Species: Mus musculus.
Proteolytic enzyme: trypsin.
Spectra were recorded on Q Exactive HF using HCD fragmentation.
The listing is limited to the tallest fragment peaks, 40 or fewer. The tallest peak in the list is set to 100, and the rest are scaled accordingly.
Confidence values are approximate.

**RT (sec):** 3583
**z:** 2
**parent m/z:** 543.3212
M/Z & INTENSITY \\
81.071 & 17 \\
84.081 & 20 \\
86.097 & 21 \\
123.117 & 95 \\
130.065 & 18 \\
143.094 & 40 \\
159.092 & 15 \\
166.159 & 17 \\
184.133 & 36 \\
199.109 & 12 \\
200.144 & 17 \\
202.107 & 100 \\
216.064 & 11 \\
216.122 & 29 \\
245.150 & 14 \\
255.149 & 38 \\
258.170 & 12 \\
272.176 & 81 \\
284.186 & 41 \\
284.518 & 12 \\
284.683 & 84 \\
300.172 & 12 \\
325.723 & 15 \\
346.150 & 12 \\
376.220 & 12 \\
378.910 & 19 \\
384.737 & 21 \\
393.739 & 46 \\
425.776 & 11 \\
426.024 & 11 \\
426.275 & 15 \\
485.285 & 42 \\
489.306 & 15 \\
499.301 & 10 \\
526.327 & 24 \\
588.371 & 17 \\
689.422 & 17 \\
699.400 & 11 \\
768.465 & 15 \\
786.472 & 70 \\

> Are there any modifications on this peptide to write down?
Negative.

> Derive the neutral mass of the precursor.
Taking the proton mass 1.00728 off the m/z and then multiplying by 2 gives 1084.628 Da.

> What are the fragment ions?
376.220 y4, 489.306 y5, 588.371 y6, 689.422 y7, 786.472 y8, 393.739 y8^2+, 300.172 b2, 768.465 y8-18, 384.737 y8-18^2+, 272.176 a2, 84.081 imm(K-17), 86.097 imm(L/I), 159.092 imm(W)

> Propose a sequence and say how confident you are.
WLPTVIAASK (0.99)

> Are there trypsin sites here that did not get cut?
The peptide contains none.

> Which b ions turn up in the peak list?
b2.

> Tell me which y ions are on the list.
y4, y5, y6, y7 and y8.